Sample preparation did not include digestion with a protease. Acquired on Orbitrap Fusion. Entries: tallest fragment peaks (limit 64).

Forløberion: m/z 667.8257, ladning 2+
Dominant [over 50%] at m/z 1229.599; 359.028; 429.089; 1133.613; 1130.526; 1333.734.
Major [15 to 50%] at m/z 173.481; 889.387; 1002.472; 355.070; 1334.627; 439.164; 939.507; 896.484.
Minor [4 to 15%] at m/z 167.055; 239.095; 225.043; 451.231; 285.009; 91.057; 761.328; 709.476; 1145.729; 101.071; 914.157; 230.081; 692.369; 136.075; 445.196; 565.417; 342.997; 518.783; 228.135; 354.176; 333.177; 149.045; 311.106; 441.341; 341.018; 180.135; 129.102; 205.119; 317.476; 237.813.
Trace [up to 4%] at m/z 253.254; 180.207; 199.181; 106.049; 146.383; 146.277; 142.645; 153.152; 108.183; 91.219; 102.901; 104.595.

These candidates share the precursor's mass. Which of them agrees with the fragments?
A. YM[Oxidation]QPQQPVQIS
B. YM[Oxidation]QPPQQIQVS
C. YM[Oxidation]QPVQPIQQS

B - YM[Oxidation]QPPQQIQVS.

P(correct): 99%
Peak annotations:
* 1229.60 = b10
* 1130.53 = b9
* 889.39 = b7
* 1002.47 = b8
* 439.16 = b3
* 896.48 = y8
* 451.23 = internal-QPPQ
* 761.33 = b6
* 101.07 = imm(Q)
* 692.37 = internal-PPQQIQ
* 136.08 = imm(Y)
* 354.18 = internal-PQQ
* 333.18 = y3
* 311.11 = b2
* 205.12 = y2
* 106.05 = y1